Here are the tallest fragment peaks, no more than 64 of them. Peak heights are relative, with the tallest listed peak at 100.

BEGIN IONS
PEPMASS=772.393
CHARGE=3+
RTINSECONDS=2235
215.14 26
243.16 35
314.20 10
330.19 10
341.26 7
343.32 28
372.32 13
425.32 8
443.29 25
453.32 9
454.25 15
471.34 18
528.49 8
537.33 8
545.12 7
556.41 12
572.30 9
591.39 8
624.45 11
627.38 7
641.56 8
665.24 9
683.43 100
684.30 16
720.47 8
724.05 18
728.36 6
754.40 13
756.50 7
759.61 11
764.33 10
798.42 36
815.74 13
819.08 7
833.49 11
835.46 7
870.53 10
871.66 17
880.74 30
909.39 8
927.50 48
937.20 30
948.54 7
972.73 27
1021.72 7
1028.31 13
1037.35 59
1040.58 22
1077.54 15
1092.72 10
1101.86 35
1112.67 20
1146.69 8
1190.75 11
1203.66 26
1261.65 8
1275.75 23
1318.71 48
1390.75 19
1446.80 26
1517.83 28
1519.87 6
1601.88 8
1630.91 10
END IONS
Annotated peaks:
  343.32 y3+ +PVK
  471.34 y4+ +Q
  683.43 y6+ +PD
  798.42 y7+ +D
  927.50 y8+ +E
  1040.58 y9+ +L
  1203.66 y10+ +Y
  1318.71 y11+ +D
  1446.80 y12+ +K
  724.05 y12++
  1630.91 y14+ +LA
  880.74 y15++ +E
  937.20 y16++ +I
  972.73 y17++ +A
  1037.35 y18++ +E
  1101.86 y19++ +E
  243.16 b2+ +IE
  372.32 b3+ +E
  443.29 b4+ +A
  556.41 b5+ +I
  1112.67 b10+
  1275.75 b11+ +Y
  453.32 y4-H2O+
  454.25 y4-NH3+
  909.39 y8-H2O+
  871.66 y15-H2O++
  1028.31 y18-H2O++
  1092.72 y19-H2O++
  425.32 b4-H2O+
  215.14 a2+
  759.61 y13++ or b13++
  1517.83 y13+ or b13+
  684.30 y6+ 13C
Assignment: IEEAIELAKDYLEDPDQPVK, 0.99
Mods: none
Share of listed intensity explained: 75%
Backbone bonds with an ion: 15 of 19
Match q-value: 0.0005
Residues whose order the peaks leave open: L7-A8, P15-D16, P18-K20

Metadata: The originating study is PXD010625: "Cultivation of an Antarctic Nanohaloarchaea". Conditions of this sample: run type: fraction series; organism: Candidatus Nanohaloarchaeum antarcticus with Halorubrum lacusprofundi (enrichment co-culture); material: cells (whole cell protein extract); extract: SDS-PAGE gel slice, in-gel trypsin digest; fraction: gel slice 175-315 kDa. Enzyme used for proteolysis: trypsin. MS used: Orbitrap Fusion Lumos. Fragment tolerance: 0.5 m/z.